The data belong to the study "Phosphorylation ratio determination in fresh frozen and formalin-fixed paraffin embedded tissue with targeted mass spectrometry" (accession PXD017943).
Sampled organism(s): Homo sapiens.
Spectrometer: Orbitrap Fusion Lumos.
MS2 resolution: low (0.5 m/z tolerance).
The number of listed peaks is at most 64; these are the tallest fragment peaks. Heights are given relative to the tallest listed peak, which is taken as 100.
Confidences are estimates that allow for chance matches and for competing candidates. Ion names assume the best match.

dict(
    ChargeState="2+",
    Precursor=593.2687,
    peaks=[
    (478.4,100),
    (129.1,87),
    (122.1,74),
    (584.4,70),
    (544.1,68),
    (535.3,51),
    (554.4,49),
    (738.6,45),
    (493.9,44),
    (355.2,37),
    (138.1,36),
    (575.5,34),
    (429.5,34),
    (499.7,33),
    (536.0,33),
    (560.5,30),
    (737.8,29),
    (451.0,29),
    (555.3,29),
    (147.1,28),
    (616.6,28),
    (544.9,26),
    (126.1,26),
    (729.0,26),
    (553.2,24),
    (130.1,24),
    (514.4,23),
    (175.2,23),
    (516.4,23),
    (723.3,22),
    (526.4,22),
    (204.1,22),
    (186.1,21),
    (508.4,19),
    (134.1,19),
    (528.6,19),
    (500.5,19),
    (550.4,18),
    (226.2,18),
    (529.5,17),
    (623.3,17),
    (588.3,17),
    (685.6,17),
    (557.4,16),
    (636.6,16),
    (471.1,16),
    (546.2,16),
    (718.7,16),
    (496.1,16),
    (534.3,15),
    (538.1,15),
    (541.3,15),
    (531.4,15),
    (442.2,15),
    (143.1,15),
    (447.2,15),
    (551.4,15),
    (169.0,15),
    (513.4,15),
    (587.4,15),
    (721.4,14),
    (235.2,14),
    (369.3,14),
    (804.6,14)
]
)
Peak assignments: no ion series assigned
Peptide: unassigned